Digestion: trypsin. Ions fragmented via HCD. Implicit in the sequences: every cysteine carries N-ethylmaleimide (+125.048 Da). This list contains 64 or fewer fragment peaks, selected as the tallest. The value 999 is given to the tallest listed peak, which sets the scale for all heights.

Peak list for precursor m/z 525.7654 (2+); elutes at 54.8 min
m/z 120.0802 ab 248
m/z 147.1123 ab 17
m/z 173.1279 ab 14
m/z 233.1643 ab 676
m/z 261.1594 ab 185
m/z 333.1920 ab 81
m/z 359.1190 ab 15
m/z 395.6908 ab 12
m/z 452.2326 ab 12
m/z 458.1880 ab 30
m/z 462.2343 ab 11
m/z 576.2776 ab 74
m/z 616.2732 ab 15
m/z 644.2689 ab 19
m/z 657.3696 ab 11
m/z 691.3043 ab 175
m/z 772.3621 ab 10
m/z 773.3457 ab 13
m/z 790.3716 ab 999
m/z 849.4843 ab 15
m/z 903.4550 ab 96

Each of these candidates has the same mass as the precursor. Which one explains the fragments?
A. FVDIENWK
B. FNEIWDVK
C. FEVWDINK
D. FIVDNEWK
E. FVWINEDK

The answer is D, FIVDNEWK. b and y ions matched: 5 for A, 3 for B, 5 for C, 10 for D and 3 for E.

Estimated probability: 0.99
Identified fragments: imm(F) at 120.08, y1 at 147.11, a2 at 233.16, b2 at 261.16, y2 at 333.19, internal DNE at 359.12, y6++ at 395.69, y7++ at 452.23, internal VDNE at 458.19, y3 at 462.23, y4 at 576.28, y5 at 691.30, y6-H2O at 772.36, y6-NH3 at 773.35, y6 at 790.37, y7 at 903.46